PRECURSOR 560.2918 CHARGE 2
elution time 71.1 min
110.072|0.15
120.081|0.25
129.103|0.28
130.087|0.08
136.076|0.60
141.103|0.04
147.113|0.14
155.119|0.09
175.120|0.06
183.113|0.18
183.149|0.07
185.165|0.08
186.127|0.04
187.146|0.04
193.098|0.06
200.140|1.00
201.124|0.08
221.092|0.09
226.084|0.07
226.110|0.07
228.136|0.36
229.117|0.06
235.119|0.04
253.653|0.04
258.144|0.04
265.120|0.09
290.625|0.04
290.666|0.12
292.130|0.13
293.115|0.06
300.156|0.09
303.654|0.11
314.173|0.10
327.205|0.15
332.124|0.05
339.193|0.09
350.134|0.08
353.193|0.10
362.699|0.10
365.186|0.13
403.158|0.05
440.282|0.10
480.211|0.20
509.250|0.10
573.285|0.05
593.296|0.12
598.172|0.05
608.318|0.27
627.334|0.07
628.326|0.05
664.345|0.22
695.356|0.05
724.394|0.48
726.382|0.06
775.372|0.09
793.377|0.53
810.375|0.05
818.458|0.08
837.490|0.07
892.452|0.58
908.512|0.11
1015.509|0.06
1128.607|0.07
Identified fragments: [(147.113, "y1 +K"), (365.186, "y3 +SM"), (480.211, "y4 +D"), (593.296, "y5 +I"), (664.345, "y6 +A"), (793.377, "y7 +E"), (892.452, "y8 +V"), (228.136, "b2 +NL"), (327.205, "b3 +V"), (129.103, "y1-H2O"), (130.087, "y1-NH3"), (775.372, "y7-H2O"), (200.140, "a2"), (201.124, "internal-VE-CO"), (229.117, "internal-VE"), (300.156, "internal-VEA"), (314.173, "internal-EAI")]
Putative peptide: NLVEAIDSMK
Probability: 0.99
Calculated monoisotopic mass: 1118.5642 Da
Backbone bonds with an ion: 7 of 9
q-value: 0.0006
From protein: Collagen alpha-2(VI) chain isoform X1 (COL6A2, A0A6J0VF06)
Position in protein: 955-964
Organism: Pogona vitticeps
Precursor neutral mass: 1118.569 Da
Order taken from the database: N1-L2, S8-M9

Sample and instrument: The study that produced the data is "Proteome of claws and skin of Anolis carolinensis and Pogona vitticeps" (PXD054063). The study's record names Anolis carolinensis and Pogona vitticeps. Protease: trypsin. Acquisition: HCD on Orbitrap Exploris 480.